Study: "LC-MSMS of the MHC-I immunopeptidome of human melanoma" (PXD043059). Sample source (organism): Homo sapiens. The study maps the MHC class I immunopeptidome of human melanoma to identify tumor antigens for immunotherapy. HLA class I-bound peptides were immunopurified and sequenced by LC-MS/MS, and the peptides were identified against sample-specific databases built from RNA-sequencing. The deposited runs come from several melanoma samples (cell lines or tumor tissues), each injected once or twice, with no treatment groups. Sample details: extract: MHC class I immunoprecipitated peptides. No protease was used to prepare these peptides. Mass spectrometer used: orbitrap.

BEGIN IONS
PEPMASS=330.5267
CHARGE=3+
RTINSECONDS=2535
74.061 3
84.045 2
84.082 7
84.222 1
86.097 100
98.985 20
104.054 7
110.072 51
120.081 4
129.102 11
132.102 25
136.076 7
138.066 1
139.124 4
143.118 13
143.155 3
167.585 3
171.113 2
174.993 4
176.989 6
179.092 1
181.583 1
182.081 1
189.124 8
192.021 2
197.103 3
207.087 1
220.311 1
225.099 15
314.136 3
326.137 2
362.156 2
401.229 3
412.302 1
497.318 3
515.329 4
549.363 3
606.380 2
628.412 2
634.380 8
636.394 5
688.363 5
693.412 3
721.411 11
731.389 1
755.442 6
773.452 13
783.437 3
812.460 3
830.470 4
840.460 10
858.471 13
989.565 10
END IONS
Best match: HSHIRGLGL
Confidence in the match: secure
Formula: C43H72N16O11 | Monoisotopic mass: 988.5566 Da | Precursor error: +1.6 ppm | Intensity explained: 61% | Backbone bonds with an ion: 6 of 8 | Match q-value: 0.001 | Organism: Homo sapiens | Precursor neutral mass: 988.558 Da
Fragment annotation:
86.097,L/I immonium
110.072,H immonium
132.102,y1+
171.113,y2-H2O+
181.583,b3++
189.124,y2+
197.103,a2+
207.087,b2-H2O+
225.099,b2+
362.156,b3+
401.229,b7++
515.329,y5+
628.412,y6+
688.363,b6+
783.437,b7-H2O+
830.470,a8+
840.460,b8-H2O+
858.471,b8+
989.565,precursor+